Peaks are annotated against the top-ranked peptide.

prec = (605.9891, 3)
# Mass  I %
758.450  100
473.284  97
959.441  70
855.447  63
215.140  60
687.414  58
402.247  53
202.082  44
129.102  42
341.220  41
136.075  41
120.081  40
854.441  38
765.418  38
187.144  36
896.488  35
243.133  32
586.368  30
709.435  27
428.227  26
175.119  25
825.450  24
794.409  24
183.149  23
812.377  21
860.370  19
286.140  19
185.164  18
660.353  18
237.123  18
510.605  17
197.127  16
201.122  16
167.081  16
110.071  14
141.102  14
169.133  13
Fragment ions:
175.119	y1 +R
402.247	y4 +GAV
473.284	y5 +A
586.368	y6 +I
687.414	y7 +T
758.450	y8 +A
812.377	b8
959.441	b9 +F
129.102	a2
187.144	int. TI-CO
197.127	int. TI-H2O
215.140	int. TI
110.071	imm(H)
120.081	imm(F)
Possible sequences:
* GVLM[Oxidation]SHGNFVATIAGAVR, probability 90%
Modified residues: oxidation on M4
Theoretical neutral mass: 1814.9461 Da
Share of listed intensity explained: 51%
Bonds covered: 8 of 17
Source protein: Long-chain fatty acid CoA ligase, putative (TGME49_243800, S8FA45)
Observed mass: 1814.945 Da

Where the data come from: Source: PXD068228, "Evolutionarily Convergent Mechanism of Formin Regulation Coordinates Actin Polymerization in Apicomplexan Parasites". The biological material was derived from Toxoplasma gondii ME49. Sample conditions: strain: ME49; extract: in-gel tryptic digest. Protease for the digest: trypsin. The mass spectrometer was Orbitrap Eclipse.